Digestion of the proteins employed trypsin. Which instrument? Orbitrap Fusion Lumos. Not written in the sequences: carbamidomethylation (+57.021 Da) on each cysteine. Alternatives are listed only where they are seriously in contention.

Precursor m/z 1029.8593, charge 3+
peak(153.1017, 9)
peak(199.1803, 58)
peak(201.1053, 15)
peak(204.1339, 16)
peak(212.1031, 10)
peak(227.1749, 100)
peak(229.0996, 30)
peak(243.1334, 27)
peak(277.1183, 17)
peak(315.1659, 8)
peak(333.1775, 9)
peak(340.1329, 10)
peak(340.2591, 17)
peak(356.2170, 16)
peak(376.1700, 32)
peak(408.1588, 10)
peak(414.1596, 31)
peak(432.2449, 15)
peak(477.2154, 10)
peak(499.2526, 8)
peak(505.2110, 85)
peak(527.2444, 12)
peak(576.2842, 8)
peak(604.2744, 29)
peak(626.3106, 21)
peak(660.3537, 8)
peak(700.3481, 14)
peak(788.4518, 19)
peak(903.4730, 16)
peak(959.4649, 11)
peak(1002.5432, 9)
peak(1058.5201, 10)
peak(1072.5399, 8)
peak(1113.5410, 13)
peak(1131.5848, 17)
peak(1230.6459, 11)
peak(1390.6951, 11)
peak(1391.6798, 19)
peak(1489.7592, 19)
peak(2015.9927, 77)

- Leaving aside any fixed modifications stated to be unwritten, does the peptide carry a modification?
  The answer is no.

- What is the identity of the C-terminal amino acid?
  K (lysine).

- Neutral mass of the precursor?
  3086.556 Da, obtained as 3 × (m/z − 1.00728).

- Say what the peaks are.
  204.1339 [y(2)], 333.1775 [y(3)], 432.2449 [y(4)], 660.3537 [y(6)], 788.4518 [y(7)], 903.4730 [y(8)], 1002.5432 [y(9)], 1131.5848 [y(10)], 1230.6459 [y(11)], 1390.6951 [y(12)], 1489.7592 [y(13)], 2015.9927 [y(18)], 227.1749 [b(2)], 340.2591 [b(3)], 315.1659 [y(3)-H2O], 1113.5410 [y(20)-H2O++], 199.1803 [a(2)], 201.1053 [internal PM-CO], 212.1031 [internal PN], 229.0996 [internal PM], 243.1334 [internal LE], 277.1183 [internal FE], 356.2170 [internal LLE], 376.1700 [internal PMF], 408.1588 [internal MFE], 414.1596 [internal PNSD], 505.2110 [internal EPMF], 527.2444 [internal PNSDI], 626.3106 [internal PNSDIV]

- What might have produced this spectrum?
  LLLEPMFEVPNSDIVCVEVDKEVVEGK
Chance of being right: 99%

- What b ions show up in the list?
  b2 and b3.

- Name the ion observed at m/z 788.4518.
  m/z 788.4518 corresponds to y(7), i.e. the last 7 residues (KEVVEGK), charge 1+.